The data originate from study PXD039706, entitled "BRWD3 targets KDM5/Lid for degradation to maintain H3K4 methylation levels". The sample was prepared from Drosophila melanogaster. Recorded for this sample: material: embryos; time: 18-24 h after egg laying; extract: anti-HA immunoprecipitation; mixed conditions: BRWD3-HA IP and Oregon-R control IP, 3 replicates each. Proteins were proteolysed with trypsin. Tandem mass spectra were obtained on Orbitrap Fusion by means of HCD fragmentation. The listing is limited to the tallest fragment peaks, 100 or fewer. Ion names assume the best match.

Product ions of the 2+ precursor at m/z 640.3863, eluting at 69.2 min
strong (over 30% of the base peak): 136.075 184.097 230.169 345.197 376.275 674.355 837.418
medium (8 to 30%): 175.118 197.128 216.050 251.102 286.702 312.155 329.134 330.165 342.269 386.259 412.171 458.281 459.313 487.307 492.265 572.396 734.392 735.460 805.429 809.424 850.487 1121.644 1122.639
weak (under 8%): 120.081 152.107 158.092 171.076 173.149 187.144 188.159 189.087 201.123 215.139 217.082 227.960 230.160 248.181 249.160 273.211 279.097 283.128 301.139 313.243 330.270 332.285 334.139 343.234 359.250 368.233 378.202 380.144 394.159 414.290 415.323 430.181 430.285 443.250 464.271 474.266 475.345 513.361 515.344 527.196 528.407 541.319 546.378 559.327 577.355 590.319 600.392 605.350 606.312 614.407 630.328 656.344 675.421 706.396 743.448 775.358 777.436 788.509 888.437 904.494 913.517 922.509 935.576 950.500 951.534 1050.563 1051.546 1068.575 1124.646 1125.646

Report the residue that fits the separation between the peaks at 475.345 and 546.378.
Spacing 71.033 -> alanine (A), residue mass 71.037.

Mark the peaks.
immonium F 120.08
tag ion 230.17
b1 345.20
y1-NH3 359.25
y1 376.28
a2 464.27
y2 475.35
b2 492.27
y3 546.38
a3 577.36
b3 605.35
y4 675.42
a4 706.40
b4 734.39
a5 777.44
y5 788.51
b5 805.43
b6 904.49
y6 935.58

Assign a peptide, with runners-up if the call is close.
[+229.1629]-DFLEAVK[+229.1629] 0.99